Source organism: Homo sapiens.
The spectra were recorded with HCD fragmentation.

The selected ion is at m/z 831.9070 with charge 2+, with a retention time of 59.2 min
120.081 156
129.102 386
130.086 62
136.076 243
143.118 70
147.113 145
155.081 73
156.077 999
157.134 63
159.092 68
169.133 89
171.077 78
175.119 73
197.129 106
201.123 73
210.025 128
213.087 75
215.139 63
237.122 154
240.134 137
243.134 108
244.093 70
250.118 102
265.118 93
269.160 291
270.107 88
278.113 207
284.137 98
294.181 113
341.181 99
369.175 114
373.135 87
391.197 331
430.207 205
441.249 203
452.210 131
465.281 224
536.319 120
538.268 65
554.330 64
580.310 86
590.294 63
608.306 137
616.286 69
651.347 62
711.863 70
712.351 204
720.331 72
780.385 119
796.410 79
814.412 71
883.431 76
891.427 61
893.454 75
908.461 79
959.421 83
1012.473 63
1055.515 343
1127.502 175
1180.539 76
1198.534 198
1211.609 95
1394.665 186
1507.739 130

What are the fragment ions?
ion	m/z
F immonium	120.081
y1	156.077
internal PV-CO	169.133
internal PV	197.129
internal PD	213.087
b2	240.134
y2	269.160
internal PDG	270.107
internal KPD	341.181
internal PDGV	369.175
internal QED	373.135
b4	452.210
y4	465.281
y5	536.319
a6	580.310
b6-H2O	590.294
b6	608.306
y6	651.347
y13^2	712.351
y7	780.385
b8	883.431
y8-NH3	891.427
b9	1012.473
y9	1055.515
b10	1127.502
b11-H2O	1180.539
b11	1198.534
y11	1211.609
b13	1394.665
b14	1507.739

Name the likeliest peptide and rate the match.
(pyro)-QKPDGVFQEDAPVIH (0.99)